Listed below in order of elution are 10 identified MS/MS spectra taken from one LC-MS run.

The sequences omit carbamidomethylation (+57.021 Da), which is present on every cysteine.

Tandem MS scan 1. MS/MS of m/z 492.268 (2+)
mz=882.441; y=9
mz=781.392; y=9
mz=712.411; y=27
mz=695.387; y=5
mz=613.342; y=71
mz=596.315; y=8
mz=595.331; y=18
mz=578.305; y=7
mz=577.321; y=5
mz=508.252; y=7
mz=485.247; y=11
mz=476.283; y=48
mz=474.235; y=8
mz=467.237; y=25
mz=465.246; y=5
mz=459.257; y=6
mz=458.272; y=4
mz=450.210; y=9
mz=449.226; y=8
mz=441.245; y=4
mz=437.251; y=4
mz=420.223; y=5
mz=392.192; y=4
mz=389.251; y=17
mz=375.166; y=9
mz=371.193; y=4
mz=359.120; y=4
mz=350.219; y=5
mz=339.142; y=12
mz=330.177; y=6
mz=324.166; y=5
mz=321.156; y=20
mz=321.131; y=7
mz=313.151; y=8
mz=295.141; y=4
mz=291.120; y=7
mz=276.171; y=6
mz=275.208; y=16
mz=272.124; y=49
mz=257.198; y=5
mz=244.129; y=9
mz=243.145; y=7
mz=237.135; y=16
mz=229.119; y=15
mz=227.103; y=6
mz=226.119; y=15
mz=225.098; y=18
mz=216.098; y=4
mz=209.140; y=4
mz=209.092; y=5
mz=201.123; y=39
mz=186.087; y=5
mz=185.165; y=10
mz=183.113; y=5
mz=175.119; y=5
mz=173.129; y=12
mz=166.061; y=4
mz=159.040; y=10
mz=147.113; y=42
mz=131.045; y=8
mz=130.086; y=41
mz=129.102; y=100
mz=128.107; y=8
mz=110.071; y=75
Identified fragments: 129.10: y1-H2O, 110.07: imm. H, 613.34: y5, 272.12: b2, 476.28: y4, 147.11: y1, 130.09: y1-NH3, 712.41: y6, 467.24: internal-HSNK, 595.33: y5-H2O, 225.10: internal-HS, 389.25: y3, 237.14: internal-VH, 275.21: y2, 339.14: internal-HSN, 159.04: b1, 244.13: a2, 596.32: y5-NH3, 131.05: a1, 321.13: internal-HSN-H2O, 243.15: internal-NK, 508.25: b4, 330.18: internal-SNK, 459.26: y4-NH3, 257.20: y2-H2O, 695.39: y6-NH3, 324.17: internal-VHS, 350.22: internal-LVH, 371.19: b3, 437.25: internal-LVHS, 458.27: y4-H2O, 209.14: internal-VH-CO
Suggested sequence: (+43.01)-DLVHSNKK - 0.99
PTMs: carbamylation on the N-terminus
Calculated mass: 982.5196 Da
Cleavages seen: 7 of 7
Species: Homo sapiens
Residues the ladder does not order: none

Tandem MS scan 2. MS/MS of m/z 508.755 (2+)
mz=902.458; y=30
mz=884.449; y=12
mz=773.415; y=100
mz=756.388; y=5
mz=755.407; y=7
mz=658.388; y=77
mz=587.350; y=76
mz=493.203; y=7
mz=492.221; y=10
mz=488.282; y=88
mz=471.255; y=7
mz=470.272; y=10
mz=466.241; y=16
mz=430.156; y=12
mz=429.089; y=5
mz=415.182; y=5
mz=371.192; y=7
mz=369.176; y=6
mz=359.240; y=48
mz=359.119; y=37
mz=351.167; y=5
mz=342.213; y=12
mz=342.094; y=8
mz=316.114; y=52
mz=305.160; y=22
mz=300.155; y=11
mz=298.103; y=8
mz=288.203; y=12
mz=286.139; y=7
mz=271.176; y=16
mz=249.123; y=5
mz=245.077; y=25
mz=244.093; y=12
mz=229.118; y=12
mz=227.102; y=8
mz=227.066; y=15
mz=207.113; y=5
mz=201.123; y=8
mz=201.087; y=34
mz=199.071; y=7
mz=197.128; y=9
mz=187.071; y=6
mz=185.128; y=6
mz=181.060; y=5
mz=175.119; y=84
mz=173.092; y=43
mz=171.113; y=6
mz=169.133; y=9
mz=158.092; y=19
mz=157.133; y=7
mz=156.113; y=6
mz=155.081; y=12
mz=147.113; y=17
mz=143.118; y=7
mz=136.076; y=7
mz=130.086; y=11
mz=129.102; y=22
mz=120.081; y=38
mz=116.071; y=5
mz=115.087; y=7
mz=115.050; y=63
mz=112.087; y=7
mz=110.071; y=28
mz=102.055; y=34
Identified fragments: 773.42: y7, 488.28: y4, 175.12: y1, 658.39: y6, 587.35: y5, 115.05: b1, 316.11: internal-EDA, 359.24: y3, 173.09: internal-EA-CO, 359.12: b3, 102.06: imm. E, 201.09: internal-EA, 902.46: y8, 245.08: internal-ED, 158.09: y1-NH3, 271.18: y2-NH3, 227.07: internal-ED-H2O, 288.20: y2, 244.09: b2, 342.21: y3-NH3, 884.45: y8-H2O, 430.16: b4, 229.12: internal-VE, 300.16: internal-AVE, 470.27: y4-H2O, 201.12: internal-VE-CO, 298.10: internal-EDA-H2O, 157.13: internal-AI-CO, 371.19: internal-AVEA, 143.12: internal-AV-CO, 471.26: y4-NH3, 286.14: internal-DAV, 112.09: imm. R-NH3, 755.41: y7-H2O, 187.07: internal-DA, 185.13: internal-AI, 171.11: internal-AV, 415.18: internal-EDAV, 756.39: y7-NH3
Suggested sequence: (+43.01)-AEDAVEAIR - 0.99
PTMs: carbamylation on the N-terminus
Calculated mass: 1015.4934 Da
Cleavages seen: 8 of 8
Residues the ladder does not order: none

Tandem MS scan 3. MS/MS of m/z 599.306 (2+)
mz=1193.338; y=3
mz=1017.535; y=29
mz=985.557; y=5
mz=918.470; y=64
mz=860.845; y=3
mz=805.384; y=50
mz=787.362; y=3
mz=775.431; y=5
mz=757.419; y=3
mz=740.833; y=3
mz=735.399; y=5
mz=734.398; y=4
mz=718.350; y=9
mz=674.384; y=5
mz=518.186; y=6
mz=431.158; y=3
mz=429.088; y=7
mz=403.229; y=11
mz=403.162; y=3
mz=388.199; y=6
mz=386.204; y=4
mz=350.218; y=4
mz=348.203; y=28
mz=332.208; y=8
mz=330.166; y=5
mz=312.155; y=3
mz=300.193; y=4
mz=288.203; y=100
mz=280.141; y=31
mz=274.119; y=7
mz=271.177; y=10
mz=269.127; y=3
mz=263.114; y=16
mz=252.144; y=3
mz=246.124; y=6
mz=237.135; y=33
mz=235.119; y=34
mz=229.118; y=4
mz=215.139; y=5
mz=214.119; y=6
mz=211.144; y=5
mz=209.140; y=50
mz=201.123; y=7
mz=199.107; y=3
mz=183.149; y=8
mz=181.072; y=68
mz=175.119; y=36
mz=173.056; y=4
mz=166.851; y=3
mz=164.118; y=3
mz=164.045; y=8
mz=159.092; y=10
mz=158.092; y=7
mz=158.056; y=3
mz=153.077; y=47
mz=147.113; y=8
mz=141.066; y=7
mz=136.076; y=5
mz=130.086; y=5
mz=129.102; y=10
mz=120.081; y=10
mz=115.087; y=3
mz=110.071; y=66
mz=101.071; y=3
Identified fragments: 288.20: y2, 181.07: b1, 110.07: imm. H, 918.47: y7, 805.38: y6, 153.08: a1, 175.12: y1, 280.14: b2, 1017.54: y8, 403.23: y3, 271.18: y2-NH3, 159.09: imm. W, 718.35: y5, 274.12: internal-SW, 201.12: internal-IS, 158.09: y1-NH3, 518.19: internal-SWED, 246.12: internal-SW-CO, 386.20: y3-NH3, 300.19: internal-VIS, 229.12: internal-DL, 431.16: internal-WED, 252.14: a2, 403.16: internal-SWE
Suggested sequence: (+43.01)-HVISWEDLR - 0.99
PTMs: carbamylation on the N-terminus
Calculated mass: 1196.5938 Da
Cleavages seen: 7 of 8
Species: Homo sapiens
Residues the ladder does not order: W5-E6

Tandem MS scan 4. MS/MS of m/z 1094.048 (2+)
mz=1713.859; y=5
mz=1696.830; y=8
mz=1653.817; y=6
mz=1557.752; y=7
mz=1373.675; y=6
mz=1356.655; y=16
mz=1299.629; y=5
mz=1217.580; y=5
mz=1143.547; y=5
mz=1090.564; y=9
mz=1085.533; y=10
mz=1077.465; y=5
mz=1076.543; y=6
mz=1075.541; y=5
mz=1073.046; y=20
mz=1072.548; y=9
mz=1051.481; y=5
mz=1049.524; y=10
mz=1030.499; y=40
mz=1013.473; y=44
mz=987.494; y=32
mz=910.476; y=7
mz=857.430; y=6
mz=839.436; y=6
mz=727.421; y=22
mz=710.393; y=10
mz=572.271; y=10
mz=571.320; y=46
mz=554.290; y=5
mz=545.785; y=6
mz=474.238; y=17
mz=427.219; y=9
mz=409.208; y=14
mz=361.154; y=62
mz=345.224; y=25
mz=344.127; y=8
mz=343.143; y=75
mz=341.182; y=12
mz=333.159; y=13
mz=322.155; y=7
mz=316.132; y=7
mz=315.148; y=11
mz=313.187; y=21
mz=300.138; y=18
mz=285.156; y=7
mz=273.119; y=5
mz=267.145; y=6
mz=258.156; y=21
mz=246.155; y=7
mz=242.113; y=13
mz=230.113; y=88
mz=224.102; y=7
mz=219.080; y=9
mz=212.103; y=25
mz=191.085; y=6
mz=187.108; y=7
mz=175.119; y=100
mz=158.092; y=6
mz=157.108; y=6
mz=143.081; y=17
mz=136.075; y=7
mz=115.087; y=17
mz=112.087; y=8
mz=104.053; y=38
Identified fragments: 175.12: y1, 230.11: b2, 343.14: b3-H2O, 361.15: b3, 571.32: y5, 104.05: imm. M, 345.22: y3, 212.10: b2-H2O, 727.42: y6, 115.09: a1, 474.24: b4, 143.08: b1, 1356.66: y12-NH3, 333.16: a3, 242.11: internal-PSG, 341.18: internal-PSGV, 710.39: y6-NH3, 1085.53: p-NH3++, 219.08: internal-SM, 1072.55: y9-H2O, 1090.56: y9, 112.09: imm. R-NH3, 224.10: internal-PSG-H2O, 246.16: y2, 136.08: imm. Y, 910.48: y8-NH3, 157.11: y1-H2O, 1373.68: y12, 839.44: y7-NH3, 158.09: y1-NH3, 191.09: internal-SM-CO, 1299.63: y11-NH3, 554.29: y5-NH3
Suggested sequence: (+43.01)-VSMLPSGVGPEYAERPEVAR - 0.99
PTMs: carbamylation on the N-terminus
Calculated mass: 2186.0790 Da
Cleavages seen: 11 of 19
Species: Homo sapiens
Residues the ladder does not order: P5-V8, G9-E11, Y12-E14, P16-E17

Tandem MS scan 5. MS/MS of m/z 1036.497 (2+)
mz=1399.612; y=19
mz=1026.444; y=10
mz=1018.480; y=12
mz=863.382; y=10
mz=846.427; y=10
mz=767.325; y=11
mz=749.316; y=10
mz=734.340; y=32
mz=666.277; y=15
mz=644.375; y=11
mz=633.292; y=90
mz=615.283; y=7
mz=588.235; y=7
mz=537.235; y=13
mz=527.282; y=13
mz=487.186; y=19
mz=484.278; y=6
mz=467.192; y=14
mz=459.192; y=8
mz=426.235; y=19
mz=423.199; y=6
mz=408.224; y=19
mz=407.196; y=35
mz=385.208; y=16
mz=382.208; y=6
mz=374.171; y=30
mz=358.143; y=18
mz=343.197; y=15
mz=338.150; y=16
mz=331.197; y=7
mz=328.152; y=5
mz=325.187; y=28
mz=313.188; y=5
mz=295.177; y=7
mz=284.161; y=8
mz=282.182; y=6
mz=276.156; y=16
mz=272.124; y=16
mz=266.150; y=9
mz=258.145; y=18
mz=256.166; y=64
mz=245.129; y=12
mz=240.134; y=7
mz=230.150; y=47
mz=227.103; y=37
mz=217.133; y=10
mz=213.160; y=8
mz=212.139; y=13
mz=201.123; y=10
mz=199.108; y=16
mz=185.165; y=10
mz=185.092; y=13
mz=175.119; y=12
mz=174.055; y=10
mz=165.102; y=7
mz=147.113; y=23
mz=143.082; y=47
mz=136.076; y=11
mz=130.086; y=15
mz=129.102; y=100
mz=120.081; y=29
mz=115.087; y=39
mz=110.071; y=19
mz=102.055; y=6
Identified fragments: 129.10: y1-H2O, 633.29: y5, 256.17: b2, 230.15: internal-TK, 143.08: b1, 115.09: a1, 227.10: internal-PE, 407.20: y3, 734.34: y6, 374.17: internal-PFE, 120.08: imm. F, 325.19: b3-H2O, 147.11: y1, 1399.61: y11, 426.24: b4-H2O, 487.19: internal-PEME, 258.15: y2-H2O, 358.14: internal-PEM, 199.11: internal-TP, 276.16: y2, 130.09: y1-NH3, 343.20: b3, 666.28: internal-PFEYE, 527.28: b5-H2O, 537.24: internal-PFEY, 212.14: internal-TK-H2O, 245.13: internal-PF, 136.08: imm. Y, 767.33: internal-PFEYET, 1026.44: y8, 863.38: y7, 201.12: internal-LS, 217.13: internal-PF-CO, 459.19: internal-TPEM, 615.28: y5-H2O, 331.20: internal-TTK, 102.06: imm. E, 328.15: internal-ETP, 313.19: internal-TTK-H2O
Suggested sequence: (+43.01)-VLSTTKPFEYETPEMEK - 0.99
PTMs: carbamylation on the N-terminus
Calculated mass: 2070.9820 Da
Cleavages seen: 11 of 16
Species: Homo sapiens
Residues the ladder does not order: T4-K6, P7-E9, P13-E14

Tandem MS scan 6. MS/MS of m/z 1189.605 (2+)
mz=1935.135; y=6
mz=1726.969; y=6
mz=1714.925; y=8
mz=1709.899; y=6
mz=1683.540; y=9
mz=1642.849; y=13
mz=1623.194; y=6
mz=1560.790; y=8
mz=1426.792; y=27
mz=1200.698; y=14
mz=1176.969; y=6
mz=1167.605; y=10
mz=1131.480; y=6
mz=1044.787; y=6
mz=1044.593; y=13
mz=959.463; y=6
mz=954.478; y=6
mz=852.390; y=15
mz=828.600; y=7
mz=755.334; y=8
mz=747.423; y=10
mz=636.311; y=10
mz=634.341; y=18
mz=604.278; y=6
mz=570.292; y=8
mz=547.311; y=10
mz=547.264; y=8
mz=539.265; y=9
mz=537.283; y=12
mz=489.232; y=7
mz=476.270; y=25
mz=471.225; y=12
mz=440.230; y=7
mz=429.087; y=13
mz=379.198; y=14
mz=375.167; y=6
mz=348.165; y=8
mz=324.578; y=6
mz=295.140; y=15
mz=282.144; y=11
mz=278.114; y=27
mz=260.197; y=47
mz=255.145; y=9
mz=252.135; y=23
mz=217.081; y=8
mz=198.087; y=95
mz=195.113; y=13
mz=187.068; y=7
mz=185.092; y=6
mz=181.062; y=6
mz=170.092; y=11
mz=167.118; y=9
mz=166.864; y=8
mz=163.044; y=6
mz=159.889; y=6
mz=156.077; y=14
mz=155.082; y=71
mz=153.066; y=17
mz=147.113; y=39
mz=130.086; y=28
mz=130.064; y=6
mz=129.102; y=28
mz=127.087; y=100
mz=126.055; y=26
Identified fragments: 198.09: b2, 260.20: y2, 147.11: y1, 130.09: y1-NH3, 129.10: y1-H2O, 1426.79: y13, 476.27: y4, 634.34: y6, 295.14: b3, 379.20: internal-PPPS, 1200.70: y11, 1642.85: y15, 1044.59: y10, 282.14: internal-PPS, 170.09: a2, 747.42: y7, 636.31: internal-PPPSWA, 547.31: y5, 539.27: internal-PPSWA
Suggested sequence: (+43.01)-GPPPSWASEPERPSILSASELK - 0.99
PTMs: carbamylation on the N-terminus
Calculated mass: 2377.1914 Da
Cleavages seen: 12 of 21
Species: Homo sapiens
Residues the ladder does not order: G1-P2, P4-A7, S8-E9, P10-E11, P13-I15, S19-E20

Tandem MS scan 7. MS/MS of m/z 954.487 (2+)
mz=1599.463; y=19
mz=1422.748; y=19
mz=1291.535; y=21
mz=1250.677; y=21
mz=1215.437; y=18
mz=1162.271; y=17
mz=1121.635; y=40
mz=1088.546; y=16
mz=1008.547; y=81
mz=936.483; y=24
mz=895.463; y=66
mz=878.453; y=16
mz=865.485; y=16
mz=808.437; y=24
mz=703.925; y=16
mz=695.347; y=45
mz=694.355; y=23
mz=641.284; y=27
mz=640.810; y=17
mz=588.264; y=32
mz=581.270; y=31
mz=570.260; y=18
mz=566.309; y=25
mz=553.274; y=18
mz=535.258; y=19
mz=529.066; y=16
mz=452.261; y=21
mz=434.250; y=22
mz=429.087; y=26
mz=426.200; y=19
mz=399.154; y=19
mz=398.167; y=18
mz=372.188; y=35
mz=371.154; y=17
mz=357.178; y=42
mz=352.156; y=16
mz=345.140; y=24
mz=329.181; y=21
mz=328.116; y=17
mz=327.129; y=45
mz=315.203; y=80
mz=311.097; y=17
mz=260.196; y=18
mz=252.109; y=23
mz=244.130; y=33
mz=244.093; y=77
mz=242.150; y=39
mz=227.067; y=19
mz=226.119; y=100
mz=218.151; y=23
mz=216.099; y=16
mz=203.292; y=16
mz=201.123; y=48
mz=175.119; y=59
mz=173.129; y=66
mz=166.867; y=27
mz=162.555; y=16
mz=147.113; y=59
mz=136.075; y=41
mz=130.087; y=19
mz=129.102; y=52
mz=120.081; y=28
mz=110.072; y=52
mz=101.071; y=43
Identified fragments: 1008.55: y9, 315.20: y3, 895.46: y8, 147.11: y1, 129.10: y1-H2O, 110.07: imm. H, 201.12: y2-NH3, 327.13: internal-QDT-H2O, 695.35: y6, 101.07: imm. Q, 357.18: internal-LQD, 1121.64: y10, 641.28: b6-NH3, 566.31: y5, 808.44: y7, 345.14: internal-QDT, 218.15: y2, 434.25: y4-H2O, 1250.68: y11, 452.26: y4, 1422.75: y13, 130.09: y1-NH3
Suggested sequence: (+42.01)-SLQDTAELLSLENHPAK - 0.99
PTMs: acetylation on the N-terminus
Calculated mass: 1906.9636 Da
Cleavages seen: 12 of 16
Species: Homo sapiens
Residues the ladder does not order: S1-D4, T5-A6

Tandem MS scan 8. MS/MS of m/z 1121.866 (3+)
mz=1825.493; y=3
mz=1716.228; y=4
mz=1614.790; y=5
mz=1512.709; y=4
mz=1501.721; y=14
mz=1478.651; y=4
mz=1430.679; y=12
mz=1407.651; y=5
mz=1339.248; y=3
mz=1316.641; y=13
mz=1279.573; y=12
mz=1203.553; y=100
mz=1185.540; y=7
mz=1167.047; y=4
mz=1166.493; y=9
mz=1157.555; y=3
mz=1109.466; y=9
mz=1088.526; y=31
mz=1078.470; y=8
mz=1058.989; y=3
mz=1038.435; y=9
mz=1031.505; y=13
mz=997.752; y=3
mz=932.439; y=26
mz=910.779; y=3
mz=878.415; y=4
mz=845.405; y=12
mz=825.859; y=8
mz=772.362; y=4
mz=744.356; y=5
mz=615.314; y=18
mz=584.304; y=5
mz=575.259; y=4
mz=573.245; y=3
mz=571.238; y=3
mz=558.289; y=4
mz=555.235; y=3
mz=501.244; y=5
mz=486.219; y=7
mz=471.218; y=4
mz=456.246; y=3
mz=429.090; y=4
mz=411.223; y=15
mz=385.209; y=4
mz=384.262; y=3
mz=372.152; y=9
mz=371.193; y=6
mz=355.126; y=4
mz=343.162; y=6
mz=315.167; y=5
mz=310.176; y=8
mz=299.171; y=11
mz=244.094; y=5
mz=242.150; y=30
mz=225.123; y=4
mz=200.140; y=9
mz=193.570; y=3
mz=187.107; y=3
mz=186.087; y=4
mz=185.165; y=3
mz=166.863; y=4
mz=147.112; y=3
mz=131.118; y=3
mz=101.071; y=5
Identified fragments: 1203.55: y11, 1088.53: y10, 242.15: b2, 932.44: y8, 615.31: y5, 411.22: y3, 1501.72: y14, 1031.51: y9, 1316.64: y12, 845.41: y7, 1430.68: y13, 1279.57: b12, 299.17: internal-GLQ, 372.15: internal-QAGD, 1038.44: b9, 1166.49: b11, 1109.47: b10, 310.18: y2, 825.86: b16++, 486.22: b4, 1185.54: y11-H2O, 343.16: internal-NIN(+0.98), 371.19: b3, 244.09: internal-AGD, 744.36: y6, 1614.79: y15, 101.07: imm. Q, 558.29: y4, 385.21: internal-GDVL, 186.09: internal-AN, 1167.05: b23++, 225.12: b2-NH3, 147.11: y1, 555.24: b10++, 573.25: b5, 187.11: internal-VS
Suggested sequence: IQEDSPAHCAGLQAGDVLANIN(+0.98)GVSTEGFTYK - 0.99
PTMs: deamidation on N22
Calculated mass: 3362.5725 Da
Cleavages seen: 24 of 31
Species: Homo sapiens
Residues the ladder does not order: I1-Q2, P6-C9, Q13-D16

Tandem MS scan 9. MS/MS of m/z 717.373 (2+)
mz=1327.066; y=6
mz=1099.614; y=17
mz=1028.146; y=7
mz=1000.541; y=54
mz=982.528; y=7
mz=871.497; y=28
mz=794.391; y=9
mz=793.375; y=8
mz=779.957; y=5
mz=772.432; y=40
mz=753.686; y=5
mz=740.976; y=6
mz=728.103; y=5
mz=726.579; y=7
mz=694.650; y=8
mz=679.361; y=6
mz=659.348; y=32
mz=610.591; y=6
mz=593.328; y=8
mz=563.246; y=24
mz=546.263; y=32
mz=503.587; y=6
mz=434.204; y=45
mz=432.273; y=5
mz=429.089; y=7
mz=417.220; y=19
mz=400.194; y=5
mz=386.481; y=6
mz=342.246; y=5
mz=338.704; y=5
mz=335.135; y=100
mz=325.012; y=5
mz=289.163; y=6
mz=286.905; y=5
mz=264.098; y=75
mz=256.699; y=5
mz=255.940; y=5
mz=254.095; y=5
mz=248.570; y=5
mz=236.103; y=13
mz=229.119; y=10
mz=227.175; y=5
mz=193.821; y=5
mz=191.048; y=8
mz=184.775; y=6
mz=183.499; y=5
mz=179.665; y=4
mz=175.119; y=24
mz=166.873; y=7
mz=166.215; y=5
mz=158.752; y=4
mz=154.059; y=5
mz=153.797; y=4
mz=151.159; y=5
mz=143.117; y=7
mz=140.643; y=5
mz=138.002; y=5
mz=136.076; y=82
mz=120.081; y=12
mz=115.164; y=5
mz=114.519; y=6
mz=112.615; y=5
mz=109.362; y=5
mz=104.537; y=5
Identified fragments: 335.14: b3, 136.08: imm. Y, 264.10: b2, 1000.54: y8, 434.20: b4, 772.43: y6, 659.35: y5, 546.26: y4, 871.50: y7, 175.12: y1, 563.25: b5, 417.22: y3, 1099.61: y9, 236.10: a2, 229.12: internal-VE, 982.53: y8-H2O, 289.16: y2, 227.18: internal-LL, 400.19: y3-NH3
Suggested sequence: (+43.01)-GYAVEVLLEQNR - 0.99
PTMs: carbamylation on the N-terminus
Calculated mass: 1432.7310 Da
Cleavages seen: 10 of 11
Species: Homo sapiens
Residues the ladder does not order: G1-Y2

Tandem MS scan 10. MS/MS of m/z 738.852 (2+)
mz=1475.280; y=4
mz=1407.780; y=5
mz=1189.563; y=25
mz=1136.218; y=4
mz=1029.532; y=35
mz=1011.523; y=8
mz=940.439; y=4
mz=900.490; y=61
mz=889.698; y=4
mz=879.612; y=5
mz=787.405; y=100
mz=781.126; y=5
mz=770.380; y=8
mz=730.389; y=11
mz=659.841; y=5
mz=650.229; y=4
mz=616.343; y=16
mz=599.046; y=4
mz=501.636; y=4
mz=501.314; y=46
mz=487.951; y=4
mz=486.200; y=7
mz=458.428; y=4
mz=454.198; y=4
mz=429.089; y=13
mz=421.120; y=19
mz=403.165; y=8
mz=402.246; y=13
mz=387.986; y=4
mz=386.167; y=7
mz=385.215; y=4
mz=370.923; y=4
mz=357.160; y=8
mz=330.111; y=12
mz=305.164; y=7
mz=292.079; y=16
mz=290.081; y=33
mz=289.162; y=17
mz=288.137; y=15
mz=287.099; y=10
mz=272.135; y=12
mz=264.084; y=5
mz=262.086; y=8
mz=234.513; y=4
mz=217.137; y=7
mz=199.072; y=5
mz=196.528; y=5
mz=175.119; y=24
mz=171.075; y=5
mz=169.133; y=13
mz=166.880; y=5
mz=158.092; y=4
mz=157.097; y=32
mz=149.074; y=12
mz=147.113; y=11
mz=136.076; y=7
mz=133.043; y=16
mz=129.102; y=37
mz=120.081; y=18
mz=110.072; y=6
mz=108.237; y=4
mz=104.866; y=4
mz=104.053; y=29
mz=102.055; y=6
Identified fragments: 787.41: y7, 900.49: y8, 501.31: y4, 129.10: a1, 1029.53: y9, 290.08: internal-CE, 157.10: b1, 104.05: imm. M, 1189.56: y10, 175.12: y1, 421.12: internal-MCE, 289.16: y2, 292.08: internal-MC, 616.34: y5, 133.04: imm. C(cam), 288.14: b2, 402.25: y3, 272.14: y2-NH3, 730.39: y6, 287.10: internal-GND, 1011.52: y9-H2O, 403.17: internal-CEL, 770.38: y7-NH3, 262.09: internal-CE-CO, 386.17: internal-GNDV, 102.06: imm. E, 264.08: internal-MC-CO, 385.22: y3-NH3, 158.09: y1-NH3
Suggested sequence: (+43.01)-LMCELGNDVINR - 0.99
PTMs: carbamylation on the N-terminus
Calculated mass: 1475.6861 Da
Cleavages seen: 11 of 11
Species: Homo sapiens
Residues the ladder does not order: none

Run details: The sample is from Homo sapiens. The enzyme used for digestion was trypsin. Dissociation method: HCD.